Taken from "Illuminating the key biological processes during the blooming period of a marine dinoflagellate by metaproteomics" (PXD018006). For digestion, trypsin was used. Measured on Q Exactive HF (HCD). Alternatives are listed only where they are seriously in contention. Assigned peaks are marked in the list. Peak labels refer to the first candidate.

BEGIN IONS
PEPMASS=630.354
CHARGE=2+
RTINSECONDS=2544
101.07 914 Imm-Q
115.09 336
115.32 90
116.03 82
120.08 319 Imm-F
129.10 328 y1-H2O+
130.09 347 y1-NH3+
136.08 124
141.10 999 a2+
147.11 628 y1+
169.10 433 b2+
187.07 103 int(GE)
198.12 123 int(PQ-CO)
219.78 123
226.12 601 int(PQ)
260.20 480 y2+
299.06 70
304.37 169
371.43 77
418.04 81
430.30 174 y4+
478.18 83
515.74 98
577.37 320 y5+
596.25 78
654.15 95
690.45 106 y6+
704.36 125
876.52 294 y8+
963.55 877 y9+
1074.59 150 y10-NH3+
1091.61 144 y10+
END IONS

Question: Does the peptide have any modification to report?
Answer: No, none to report.

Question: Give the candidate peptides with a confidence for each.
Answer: APQSGEIFGILK
How sure: 0.99
Alternatives: n/a

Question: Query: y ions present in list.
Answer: y1, y2, y4, y5, y6, y8, y9 and y10.

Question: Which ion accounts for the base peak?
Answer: It is a2+ at m/z 141.10: the first 2 residues (AP), charge 1+, minus CO.